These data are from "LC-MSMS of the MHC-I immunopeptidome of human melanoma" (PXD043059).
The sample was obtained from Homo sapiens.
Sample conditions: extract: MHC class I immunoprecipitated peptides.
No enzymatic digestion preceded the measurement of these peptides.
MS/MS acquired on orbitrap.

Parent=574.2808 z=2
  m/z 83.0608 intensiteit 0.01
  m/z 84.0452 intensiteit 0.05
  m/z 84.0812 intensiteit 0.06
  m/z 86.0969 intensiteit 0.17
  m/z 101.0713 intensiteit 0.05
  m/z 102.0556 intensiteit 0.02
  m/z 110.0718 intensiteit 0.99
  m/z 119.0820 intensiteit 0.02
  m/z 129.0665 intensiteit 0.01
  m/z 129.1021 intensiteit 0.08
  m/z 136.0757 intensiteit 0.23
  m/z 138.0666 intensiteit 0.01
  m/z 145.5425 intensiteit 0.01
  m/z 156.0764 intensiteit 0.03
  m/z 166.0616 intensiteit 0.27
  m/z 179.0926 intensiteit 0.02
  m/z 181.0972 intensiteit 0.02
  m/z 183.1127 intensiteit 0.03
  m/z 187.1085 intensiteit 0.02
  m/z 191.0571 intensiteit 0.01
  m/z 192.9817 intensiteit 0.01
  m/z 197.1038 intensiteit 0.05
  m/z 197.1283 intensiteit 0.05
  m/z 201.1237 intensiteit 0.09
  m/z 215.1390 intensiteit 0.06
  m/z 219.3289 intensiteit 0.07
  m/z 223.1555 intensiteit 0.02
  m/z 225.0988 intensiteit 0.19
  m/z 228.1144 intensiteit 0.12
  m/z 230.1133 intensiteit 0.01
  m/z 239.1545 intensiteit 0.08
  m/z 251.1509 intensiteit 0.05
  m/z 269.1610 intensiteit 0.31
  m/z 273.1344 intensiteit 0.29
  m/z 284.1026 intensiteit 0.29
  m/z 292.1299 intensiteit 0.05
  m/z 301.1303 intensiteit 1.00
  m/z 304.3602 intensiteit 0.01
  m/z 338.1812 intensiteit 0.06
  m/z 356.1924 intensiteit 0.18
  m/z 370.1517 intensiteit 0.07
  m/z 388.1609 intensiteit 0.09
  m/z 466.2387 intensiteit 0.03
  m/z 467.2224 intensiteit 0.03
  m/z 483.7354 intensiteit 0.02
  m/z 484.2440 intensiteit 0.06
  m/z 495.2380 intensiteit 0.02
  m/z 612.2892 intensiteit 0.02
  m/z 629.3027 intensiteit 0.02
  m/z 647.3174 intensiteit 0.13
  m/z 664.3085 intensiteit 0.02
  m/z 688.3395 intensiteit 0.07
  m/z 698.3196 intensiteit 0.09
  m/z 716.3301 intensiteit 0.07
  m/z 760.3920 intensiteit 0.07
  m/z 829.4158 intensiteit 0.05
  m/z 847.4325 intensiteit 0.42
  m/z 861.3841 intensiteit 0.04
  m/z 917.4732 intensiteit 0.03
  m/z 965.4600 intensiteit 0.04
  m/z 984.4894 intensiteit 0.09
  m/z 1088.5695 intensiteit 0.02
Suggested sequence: YHSLYQSHL, probability 0.99
Mods: none
Monoisotopic mass: 1146.5458 Da
Precursor error: +1.1 ppm
Share of listed intensity explained: 74%
Bond coverage: 7 of 8
From protein: Tyrosinase (TYR, P14679)
Protein positions: 521-529
Organism: Homo sapiens
Measured neutral mass: 1146.547 Da
Ions assigned:
84.0452 Q-NH3 immonium
86.0969 L/I immonium
101.0713 Q immonium
110.0718 H immonium
136.0757 Y immonium
183.1127 int SL-H2O
197.1038 int HS-CO
201.1237 int SL
225.0988 int HS
251.1509 y(2)-H2O
269.1610 y(2)
273.1344 a(2)
292.1299 int YQ
301.1303 b(2)
338.1812 y(3)-H2O
356.1924 y(3)
370.1517 b(3)-H2O
388.1609 b(3)
466.2387 y(4)-H2O
467.2224 y(4)-NH3
629.3027 y(5)-H2O
647.3174 y(5)
664.3085 b(5)
760.3920 y(6)
829.4158 y(7)-H2O
847.4325 y(7)
861.3841 b(7)-H2O
984.4894 y(8)